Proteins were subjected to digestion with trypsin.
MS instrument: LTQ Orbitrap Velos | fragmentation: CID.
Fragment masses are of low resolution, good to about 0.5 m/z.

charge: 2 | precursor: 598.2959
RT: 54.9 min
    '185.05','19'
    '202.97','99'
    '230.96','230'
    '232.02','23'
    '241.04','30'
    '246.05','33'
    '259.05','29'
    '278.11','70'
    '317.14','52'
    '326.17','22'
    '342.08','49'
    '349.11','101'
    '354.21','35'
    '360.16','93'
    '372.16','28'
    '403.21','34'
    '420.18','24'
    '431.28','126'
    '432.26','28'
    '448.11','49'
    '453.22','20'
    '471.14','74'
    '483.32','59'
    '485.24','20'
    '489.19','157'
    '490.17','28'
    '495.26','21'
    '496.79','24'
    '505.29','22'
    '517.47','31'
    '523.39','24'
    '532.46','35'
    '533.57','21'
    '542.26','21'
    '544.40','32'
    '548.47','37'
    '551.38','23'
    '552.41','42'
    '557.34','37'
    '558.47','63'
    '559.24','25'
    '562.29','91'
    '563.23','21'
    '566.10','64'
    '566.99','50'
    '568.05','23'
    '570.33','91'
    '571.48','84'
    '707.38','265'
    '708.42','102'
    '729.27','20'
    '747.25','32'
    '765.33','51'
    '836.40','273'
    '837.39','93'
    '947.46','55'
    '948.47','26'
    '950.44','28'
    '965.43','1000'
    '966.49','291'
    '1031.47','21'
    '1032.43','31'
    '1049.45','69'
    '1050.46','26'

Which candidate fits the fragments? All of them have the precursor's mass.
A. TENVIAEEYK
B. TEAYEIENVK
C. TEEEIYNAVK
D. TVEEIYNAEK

C, i.e. TEEEIYNAVK. In terms of matched b and y ions, the counts are 6 for A, 11 for B, 14 for C and 1 for D.

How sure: 0.99
Assigned peaks:
y2 246.05
y3 317.14
y4 431.28
y6 707.38
y6^2+ 354.21
y7 836.40
y8 965.43
y8^2+ 483.32
b2 230.96
b3 360.16
b4 489.19
b6 765.33
b8 950.44
b9 1049.45
y8-H2O 947.46
b3-H2O 342.08
b4-H2O 471.14
b6-H2O 747.25
b9-H2O 1031.47
b9-NH3 1032.43
a2 202.97
y4 iso1 432.26
b4 iso1 490.17
y6 iso1 708.42
y7 iso1 837.39
y8 iso1 966.49
b9 iso1 1050.46